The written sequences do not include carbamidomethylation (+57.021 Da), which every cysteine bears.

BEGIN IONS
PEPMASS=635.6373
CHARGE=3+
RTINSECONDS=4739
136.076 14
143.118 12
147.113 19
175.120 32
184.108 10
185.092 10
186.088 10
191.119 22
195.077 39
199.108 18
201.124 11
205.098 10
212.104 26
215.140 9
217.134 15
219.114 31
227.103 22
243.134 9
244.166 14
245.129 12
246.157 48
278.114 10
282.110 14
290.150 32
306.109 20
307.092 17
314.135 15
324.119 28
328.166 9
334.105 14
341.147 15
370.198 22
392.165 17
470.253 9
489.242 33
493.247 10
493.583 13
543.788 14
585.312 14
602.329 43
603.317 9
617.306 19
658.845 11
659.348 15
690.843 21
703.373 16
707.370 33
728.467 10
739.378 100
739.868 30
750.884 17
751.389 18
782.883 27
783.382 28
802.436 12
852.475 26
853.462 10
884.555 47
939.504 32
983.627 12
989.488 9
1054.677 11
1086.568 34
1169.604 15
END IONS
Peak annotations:
mz,ion
175.120,y1 +R
246.157,y2 +A
489.242,y4 +NE
245.129,y4^2
602.329,y5 +L
739.378,y6 +H
370.198,y6^2
852.475,y7 +L
939.504,y8 +S
470.253,y8^2
1086.568,y9 +F
543.788,y9^2
617.306,y10^2 +M[+15.9949]
690.843,y11^2 +F
782.883,y13^2 +SP
212.104,b2 +NP
341.147,b3 +E
1169.604,y10-64
585.312,y10-64^2
658.845,y11-64^2
750.884,y13-64^2
195.077,b2-17
324.119,b3-17
184.108,a2
185.092,int(SP)
199.108,int(PE-28)
201.124,int(SL)
227.103,int(PE)
314.135,int(PES)
392.165,int(PFM[+15.9949])
659.348,y11-64^2 iso1
751.389,y13-64^2 iso1
783.382,y13^2 iso1
Possible sequences:
- NPESPFM[+15.9949]FSLHLNEAR | very high
Modifications: oxidation on M7 | Theoretical neutral mass: 1903.8887 Da | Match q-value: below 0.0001 | Species: Homo sapiens | Stretches of unproven order: N1-P2, S4-P5, N13-E14

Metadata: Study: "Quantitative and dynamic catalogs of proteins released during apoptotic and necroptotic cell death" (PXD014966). The sample derives from Homo sapiens. Conditions of this sample: time: 1 h; method: label-free. Digest: trypsin. The fragmentation method was HCD.